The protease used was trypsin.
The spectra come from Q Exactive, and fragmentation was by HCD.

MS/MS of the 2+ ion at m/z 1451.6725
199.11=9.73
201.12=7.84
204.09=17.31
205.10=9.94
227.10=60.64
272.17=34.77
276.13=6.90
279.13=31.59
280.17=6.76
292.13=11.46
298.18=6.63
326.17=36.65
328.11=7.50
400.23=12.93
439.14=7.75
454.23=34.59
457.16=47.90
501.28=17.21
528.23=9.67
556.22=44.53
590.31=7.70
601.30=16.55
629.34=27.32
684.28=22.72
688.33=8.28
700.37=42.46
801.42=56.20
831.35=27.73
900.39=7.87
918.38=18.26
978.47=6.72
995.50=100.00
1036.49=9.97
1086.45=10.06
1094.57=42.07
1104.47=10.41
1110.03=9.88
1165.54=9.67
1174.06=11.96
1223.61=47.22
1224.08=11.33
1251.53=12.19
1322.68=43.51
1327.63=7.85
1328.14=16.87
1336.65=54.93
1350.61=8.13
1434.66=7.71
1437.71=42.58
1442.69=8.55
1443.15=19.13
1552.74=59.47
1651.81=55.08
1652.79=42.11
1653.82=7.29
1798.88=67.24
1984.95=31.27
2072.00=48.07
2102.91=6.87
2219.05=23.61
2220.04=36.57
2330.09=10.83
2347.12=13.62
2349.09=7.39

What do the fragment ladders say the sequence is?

With a charge of 2+, the precursor at m/z 1451.6725 amounts to 2901.330 Da as a neutral molecule.

y series, C-terminal residue first, counted from water plus a proton (19.018):
y2 272.17: +253.15 = a gap (could be P + R, in either order)
y3 400.23: +128.06 = Q
y4 501.28: +101.05 = T
y5 629.34: +128.06 = Q
y6 700.37: +71.03 = A
y7 801.42: +101.05 = T
y8 995.50: +194.08 = H(+57.02)
y9 1094.57: +99.07 = V
y10 1223.61: +129.04 = E
y11 1322.68: +99.07 = V
y12 1437.71: +115.03 = D
y13 1552.74: +115.03 = D
y14 1651.81: +99.07 = V
y15 1798.88: +147.07 = F
y16 1984.95: +186.07 = W
y17 2072.00: +87.05 = S
y18 2219.05: +147.05 = F
y19 2347.12: +128.07 = Q
Subtracting the last y ion from MH+: 555.22 = a gap, not read here

b fragments, read from the N-terminus, starting with one proton (1.007):
b 328.11: +327.10 = a gap, not read here
b 457.16: +129.05 = E
b 556.22: +99.06 = V
b 684.28: +128.06 = Q
b 831.35: +147.07 = F
b 918.38: +87.03 = S
b 1104.47: +186.09 = W
b 1251.53: +147.06 = F
b 1350.61: +99.08 = V

These steps get as far as (327.10 Da)EVQFSWFVDDVEVH(+57.02)TAQTQ(253.15 Da), leaving the gaps open.

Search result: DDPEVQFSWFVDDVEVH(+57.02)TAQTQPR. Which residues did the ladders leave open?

Gap 327.10 -> DDP (327.107)
Gap 253.15 -> PR (253.154)
Peptide mass: 2901.321 Da (calculated).

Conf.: 0.90
Peak assignments: internal PE-CO at 199.11, internal PE at 227.10, y2 at 272.17, internal QF at 276.13, internal PEV at 326.17, b3 at 328.11, y3 at 400.23, b4-H2O at 439.14, internal PEVQ at 454.23, b4 at 457.16, y4 at 501.28, a5 at 528.23, b5 at 556.22, internal PEVQF at 601.30, y5 at 629.34, b6 at 684.28, internal PEVQFS at 688.33, y6 at 700.37, y7 at 801.42, b7 at 831.35, b8 at 918.38, y8-NH3 at 978.47, y8 at 995.50, y17(2+) at 1036.49, b9-H2O at 1086.45, y9 at 1094.57, b9 at 1104.47, y18(2+) at 1110.03, y19-NH3(2+) at 1165.54, y19(2+) at 1174.06, y10 at 1223.61, b10 at 1251.53, y11 at 1322.68, y22-H2O(2+) at 1327.63, y22-NH3(2+) at 1328.14, y22(2+) at 1336.65, b11 at 1350.61, y12 at 1437.71, p-NH3(2+) at 1443.15, y13 at 1552.74, y14 at 1651.81, y15 at 1798.88, y16 at 1984.95, y17 at 2072.00, y18 at 2219.05, y18 13C at 2220.04, y19-NH3 at 2330.09, y19 at 2347.12